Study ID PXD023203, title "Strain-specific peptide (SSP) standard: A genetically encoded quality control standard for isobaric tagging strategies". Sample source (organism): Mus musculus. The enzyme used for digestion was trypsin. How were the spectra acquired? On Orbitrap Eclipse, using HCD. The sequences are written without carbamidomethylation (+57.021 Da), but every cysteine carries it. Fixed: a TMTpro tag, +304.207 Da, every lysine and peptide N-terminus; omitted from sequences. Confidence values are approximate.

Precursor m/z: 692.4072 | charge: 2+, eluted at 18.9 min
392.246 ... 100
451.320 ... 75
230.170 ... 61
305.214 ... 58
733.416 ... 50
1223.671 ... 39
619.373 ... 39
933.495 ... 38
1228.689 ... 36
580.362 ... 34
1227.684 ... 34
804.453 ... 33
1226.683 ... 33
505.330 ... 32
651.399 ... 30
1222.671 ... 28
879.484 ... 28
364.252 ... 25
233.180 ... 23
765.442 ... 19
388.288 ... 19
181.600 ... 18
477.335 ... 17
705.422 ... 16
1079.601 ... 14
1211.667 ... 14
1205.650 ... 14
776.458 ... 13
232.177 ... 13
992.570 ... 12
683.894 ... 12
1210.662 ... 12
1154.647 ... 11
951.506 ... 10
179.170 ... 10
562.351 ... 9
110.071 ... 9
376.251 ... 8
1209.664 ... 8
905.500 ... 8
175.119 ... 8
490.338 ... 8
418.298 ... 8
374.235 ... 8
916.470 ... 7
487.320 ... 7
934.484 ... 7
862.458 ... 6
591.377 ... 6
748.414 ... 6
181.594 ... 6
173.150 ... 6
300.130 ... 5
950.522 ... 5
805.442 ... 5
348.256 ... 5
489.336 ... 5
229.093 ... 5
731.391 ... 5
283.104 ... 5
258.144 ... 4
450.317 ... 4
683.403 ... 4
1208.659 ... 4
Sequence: SINNAEK, very strong, 99%
PTMs: only the fixed ones
Formula: C47[13C]14H104N12[15N]4O19
Calculated mass: 1382.8015 Da
Mass error: -1.2 ppm
Share of listed intensity explained: 58%
From protein: Small ribosomal subunit protein uS8 (Rps15a, P62245)
Position in protein: 13-19
Taxon: Mus musculus
Measured neutral mass: 1382.800 Da
Peak annotations: 392.246 -> b1, 451.320 -> y1, 305.214 -> cleaved tag, 733.416 -> b4, 619.373 -> b3, 933.495 -> b6, 580.362 -> y2, 804.453 -> b5, 505.330 -> b2, 651.399 -> y3, 879.484 -> y5, 364.252 -> a1, 765.442 -> y4, 477.335 -> a2, 705.422 -> a4, 776.458 -> a5, 992.570 -> y6, 683.894 -> precursor-NH3²⁺, 562.351 -> y2-H2O, 905.500 -> a6, 916.470 -> b6-NH3, 487.320 -> b2-H2O, 862.458 -> y5-NH3, 591.377 -> a3, 748.414 -> y4-NH3, 300.130 -> internal NNA, 229.093 -> internal NN, 683.403 -> precursor-H2O²⁺